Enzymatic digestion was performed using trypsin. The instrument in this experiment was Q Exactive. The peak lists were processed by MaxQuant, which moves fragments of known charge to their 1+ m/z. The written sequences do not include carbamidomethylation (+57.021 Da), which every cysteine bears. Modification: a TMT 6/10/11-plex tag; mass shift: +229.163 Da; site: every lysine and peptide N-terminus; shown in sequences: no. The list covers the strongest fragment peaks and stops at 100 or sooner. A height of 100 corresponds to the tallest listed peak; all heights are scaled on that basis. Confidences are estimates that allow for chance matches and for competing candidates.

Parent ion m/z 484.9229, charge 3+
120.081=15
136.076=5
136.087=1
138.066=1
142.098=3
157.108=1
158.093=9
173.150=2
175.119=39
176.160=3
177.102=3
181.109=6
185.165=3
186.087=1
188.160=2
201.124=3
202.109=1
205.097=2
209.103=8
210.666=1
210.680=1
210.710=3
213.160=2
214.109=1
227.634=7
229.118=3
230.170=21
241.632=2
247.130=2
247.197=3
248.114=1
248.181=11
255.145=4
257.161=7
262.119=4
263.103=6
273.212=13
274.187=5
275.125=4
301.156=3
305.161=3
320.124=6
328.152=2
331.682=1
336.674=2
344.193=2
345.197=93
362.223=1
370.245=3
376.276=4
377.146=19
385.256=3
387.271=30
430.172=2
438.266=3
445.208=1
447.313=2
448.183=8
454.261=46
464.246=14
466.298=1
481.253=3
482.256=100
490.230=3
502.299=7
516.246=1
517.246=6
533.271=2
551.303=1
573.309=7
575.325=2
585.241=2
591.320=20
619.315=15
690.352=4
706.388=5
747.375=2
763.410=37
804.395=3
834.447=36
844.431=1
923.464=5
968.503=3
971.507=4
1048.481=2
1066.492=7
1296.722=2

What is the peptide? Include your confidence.
DHHAGGFDIVR
Estimated probability: 0.99

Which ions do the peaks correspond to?
482.256: b2
345.197: b1
454.261: a2
175.119: y1
763.410: y7
834.447: y8
387.271: y3
230.170: whole tag
591.320: a3
377.146: GGFD internal
619.315: b3
120.081: immonium F
464.246: b2-H2O
158.093: y1-NH3
209.103: HA internal
257.161: y2-NH3
1066.492: b8
502.299: y4
263.103: FD internal
181.109: HA-CO internal
320.124: GFD internal
274.187: y2
706.388: y6
262.119: GGF internal
690.352: b4
275.125: HH internal
971.507: y9
185.165: IV-CO internal
201.124: DI-CO internal
804.395: b6
229.118: DI internal
177.102: GF-CO internal
301.156: b3-H2O++
370.245: y3-NH3
213.160: IV internal
747.375: b5
205.097: GF internal
247.130: HH-CO internal
336.674: b4-H2O++
1048.481: b8-H2O
241.632: b2++
157.108: y1-H2O
186.087: AGG internal

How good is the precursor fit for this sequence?
Calc. m/z 484.9230, error -0.3 ppm.

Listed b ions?
b1, b2, b3, b4, b5, b6 and b8.